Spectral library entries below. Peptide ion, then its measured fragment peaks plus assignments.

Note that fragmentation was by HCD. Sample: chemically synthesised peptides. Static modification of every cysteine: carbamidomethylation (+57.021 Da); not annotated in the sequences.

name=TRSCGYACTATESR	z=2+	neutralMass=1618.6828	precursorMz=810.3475
#m/z (Th)	Abundance	Annotation
120.008	2
130.061	3
158.091	3	y1-NH3
172.053	3
172.767	3
175.118	16	y1
241.128	20	b2-NH3
245.123	10	y2-NH3
258.155	5	b2
262.150	61	y2
280.816	6
410.172	6
434.171	5	int. CTAT
448.981	6
492.240	6	y4
604.309	6
664.319	8	y6
670.771	5	b12-H2O^2
706.730	5
751.309	6	y13-NH3^2
759.836	6	y13^2
764.844	19
778.328	10	b7-H2O
779.825	6
783.838	5
788.336	100
792.842	10
793.316	6
795.342	7
801.340	46	precursor-H2O^2
824.356	9	y7
890.380	6
895.395	19	y8
927.253	5
956.340	5
1057.398	6	b9
1058.441	7	y9
1115.484	21	y10
1116.471	6
1128.450	13	b10
1150.228	6
1184.127	5
1267.161	6
1275.499	8	y11
1313.045	6
1330.552	13	a12
1331.528	6
1358.535	46	b12
1362.549	32	y12
1384.723	5
1387.630	6
1396.855	6
1417.603	7
1445.564	11	b13
1455.875	5
1463.582	6
1621.319	5
$$$$
ID confidence: 0.99

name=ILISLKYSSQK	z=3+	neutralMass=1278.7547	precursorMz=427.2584
#m/z (Th)	Abundance	Annotation
129.102	7	y1-H2O
130.086	1	y1-NH3
147.113	3	y1
173.128	3	int. IS-CO
199.180	41	a2
201.123	3	int. IS
227.175	19	b2
242.186	1	int. LK
296.197	3	int. LIS-H2O
314.207	2	int. LIS
362.205	1	y3
370.700	2	y6^2
409.280	1	b4-H2O
449.235	4	y4
461.753	1	y8-H2O^2
470.758	30	y8^2
518.295	5	y9-H2O^2
527.300	100	y9^2
574.837	2	y10-H2O^2
583.842	56	y10^2
612.298	11	y5
740.393	7	y6
853.478	4	y7
907.487	1
940.509	10	y8
$$$$
ID confidence: 0.99

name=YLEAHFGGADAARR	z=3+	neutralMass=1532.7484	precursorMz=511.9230
#m/z (Th)	Abundance	Annotation
110.071	33	immonium H
112.086	4	immonium R-NH3
120.081	8	immonium F
129.102	17
130.087	3
136.076	100	immonium Y
147.113	5
159.076	3
166.061	4
175.119	29	y1
181.109	4	int. AH-CO
192.076	4
209.103	15	int. AH
215.138	4	int. LE-CO
237.152	30	y4^2
243.133	6	int. LE
249.159	61	a2
257.139	9	int. HF-CO
277.154	18	b2
285.134	10	int. HF
317.194	4
320.135	10	int. EAH-H2O
338.145	17	int. EAH
353.181	15
356.172	4	int. AHF
376.860	6	y11^3
387.203	21	y8^2
406.198	6	b3
413.870	7
419.874	4	y12^3
423.236	3
451.225	5
456.269	6	y4-NH3
457.570	4	y13^3
460.738	52	y9^2
473.294	14	y4
520.756	9	y10-NH3^2
529.268	32	y10^2
556.273	4	y11-NH3^2
564.786	36	y11^2
571.298	5	y5-NH3
585.235	4
586.310	3
599.290	7
611.788	4
617.301	6
620.302	16	y12-H2O^2
629.307	49	y12^2
650.314	5
677.345	3
685.849	16	y13^2
699.353	4	y7-NH3
713.366	5
746.357	5
755.396	4	y8-H2O
756.376	15	y8-NH3
764.372	7
773.401	10	y8
785.315	3
860.440	5
902.456	3	y9-H2O
903.441	13	y9-NH3
920.467	7	y9
921.482	4
$$$$
ID confidence: 0.99

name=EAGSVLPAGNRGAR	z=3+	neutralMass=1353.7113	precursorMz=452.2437
#m/z (Th)	Abundance	Annotation
117.066	3	int. GS-CO
129.102	1
136.076	2
141.102	2
145.061	1	int. GS
155.082	4
173.092	8	a2
175.119	2	y1
183.077	7	b2-H2O
201.087	3	b2
207.113	3
212.103	2
226.119	3	int. PAG
244.129	2	int. GSV
266.816	3
299.135	4
304.510	1
309.119	9
327.130	9	b4-H2O
351.194	2	y7^2
379.548	2
380.193	11
390.715	1
391.208	6	y8-NH3^2
398.203	4
399.720	100	y8^2
408.187	12
424.745	1
426.198	5	b5-H2O
440.238	2
447.261	2
447.751	2	y9-NH3^2
456.262	75	y9^2
503.757	2
505.797	37	y10^2
549.313	9	y11^2
551.296	1
556.323	1
560.300	4
568.818	2	y12-H2O^2
577.823	46	y12^2
613.341	6	y13^2
684.352	1	y7-NH3
781.406	2	y8-NH3
798.434	2	y8
$$$$
ID confidence: 0.99

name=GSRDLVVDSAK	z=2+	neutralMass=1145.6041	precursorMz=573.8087
#m/z (Th)	Abundance	Annotation
129.102	24	y1-H2O
130.085	6	y1-NH3
143.508	8
143.522	6
147.113	34	y1
218.149	17	y2
254.672	3
255.033	8
255.375	3
301.161	6	b3
305.182	100	y3
319.172	7
416.186	9	b4
420.210	16	y4
421.723	3	b8^2
451.242	3
456.234	5	b9-H2O^2
465.238	6	b9^2
491.756	3	b10-H2O^2
519.279	10	y5
529.265	4	b5
541.288	12
545.279	5
549.795	4
551.307	15
552.288	10
555.799	9
556.290	20
556.784	9
558.302	6
558.809	7
564.304	7
564.806	99	precursor-H2O^2
566.795	3
569.884	7
569.999	17
570.490	6
571.896	3
572.056	3
575.524	3
577.661	16
577.779	7
618.349	4	y6
628.340	11	b6
727.414	15	b7
728.405	3
731.434	8	y7
738.619	3
740.868	4
744.431	3
745.390	3
746.373	3
747.956	3
748.129	4
748.921	3
750.060	3
828.435	3	y8-H2O
842.436	89	b8
846.458	5	y8
883.442	3
901.443	4
929.484	10	b9
1000.509	38	b10
1018.520	7
$$$$
ID confidence: 0.99